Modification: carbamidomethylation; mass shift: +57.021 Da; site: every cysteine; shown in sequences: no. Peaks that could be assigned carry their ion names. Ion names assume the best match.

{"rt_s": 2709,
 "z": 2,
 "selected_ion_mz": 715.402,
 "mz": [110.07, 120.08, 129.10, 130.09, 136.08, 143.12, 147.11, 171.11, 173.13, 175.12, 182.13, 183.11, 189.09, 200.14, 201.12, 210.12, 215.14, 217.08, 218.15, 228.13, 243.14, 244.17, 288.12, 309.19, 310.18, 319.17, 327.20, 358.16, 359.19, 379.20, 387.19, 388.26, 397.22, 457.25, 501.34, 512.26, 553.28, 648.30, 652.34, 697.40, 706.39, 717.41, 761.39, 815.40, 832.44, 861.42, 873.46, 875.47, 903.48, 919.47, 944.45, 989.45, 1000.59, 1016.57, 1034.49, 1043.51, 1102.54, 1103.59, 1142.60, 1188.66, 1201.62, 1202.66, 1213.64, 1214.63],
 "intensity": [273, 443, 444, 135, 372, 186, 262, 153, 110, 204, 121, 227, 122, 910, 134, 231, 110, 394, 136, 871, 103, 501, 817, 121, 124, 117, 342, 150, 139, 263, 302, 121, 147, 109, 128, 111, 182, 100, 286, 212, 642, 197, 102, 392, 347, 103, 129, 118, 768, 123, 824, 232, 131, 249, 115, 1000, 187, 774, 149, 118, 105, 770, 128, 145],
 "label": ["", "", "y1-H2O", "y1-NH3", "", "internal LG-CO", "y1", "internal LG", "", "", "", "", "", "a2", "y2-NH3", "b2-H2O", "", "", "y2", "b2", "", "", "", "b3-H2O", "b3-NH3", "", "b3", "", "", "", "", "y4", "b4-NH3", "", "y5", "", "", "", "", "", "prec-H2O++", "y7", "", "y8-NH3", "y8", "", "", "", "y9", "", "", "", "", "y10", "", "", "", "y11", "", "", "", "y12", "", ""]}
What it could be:
- QVVSLADSELGLAK (confidence 99%)
Neutral mass: 1428.789 Da
Residues whose order the peaks leave open: Q1-V2, S8-E9, G11-L12
Likely also present: SEAVVEYVFSGSR, charge 2, m/z 715.35; its peaks: y1 175.12, b2 217.08, b3 288.12, b4 387.19, y6 652.34, y8 944.45, y9 1043.51

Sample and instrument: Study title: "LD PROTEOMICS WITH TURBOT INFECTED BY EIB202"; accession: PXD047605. The sample originates from Scophthalmus maximus. Recorded for this sample: material: liver lipid droplets; time: 48 hours post-injection; treatment: PBS injection (control). The proteins had been digested by trypsin. Acquisition: HCD on Q Exactive HF.